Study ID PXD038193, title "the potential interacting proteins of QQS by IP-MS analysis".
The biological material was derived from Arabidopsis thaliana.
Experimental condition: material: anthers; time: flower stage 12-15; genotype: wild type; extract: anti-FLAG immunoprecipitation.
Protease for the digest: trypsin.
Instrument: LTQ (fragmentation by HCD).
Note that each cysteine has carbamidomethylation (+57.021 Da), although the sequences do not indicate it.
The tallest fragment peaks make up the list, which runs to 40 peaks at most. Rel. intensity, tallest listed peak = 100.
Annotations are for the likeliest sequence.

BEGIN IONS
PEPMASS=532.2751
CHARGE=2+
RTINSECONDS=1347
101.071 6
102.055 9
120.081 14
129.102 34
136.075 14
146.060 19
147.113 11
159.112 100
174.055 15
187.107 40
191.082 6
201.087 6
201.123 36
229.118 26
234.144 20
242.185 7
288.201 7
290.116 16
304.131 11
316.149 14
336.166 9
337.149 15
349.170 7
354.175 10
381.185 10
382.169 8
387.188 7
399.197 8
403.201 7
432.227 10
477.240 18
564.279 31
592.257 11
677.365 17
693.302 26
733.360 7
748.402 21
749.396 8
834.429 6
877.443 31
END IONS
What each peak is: 147.113: y1 +K; 564.279: y5; 677.365: y6 +L; 748.402: y7 +A; 877.443: y8 +E; 187.107: b2 +SV; 316.149: b3 +E; 387.188: b4 +A; 129.102: y1-H2O; 242.185: y2-H2O; 403.201: y3-NH3; 159.112: a2; 201.087: internal-EA; 201.123: internal-LS; 229.118: internal-VE; 102.055: Imm-E
Proposed peptide: SVEALSGCLK (99%)
Formula: C44H78N12O16S
Calculated monoisotopic mass: 1062.5379 Da
Explained intensity: 58%
Backbone bonds with an ion: 5 of 9
Measured neutral mass: 1062.536 Da
Order not shown by the fragments: S1-V2, S6-L9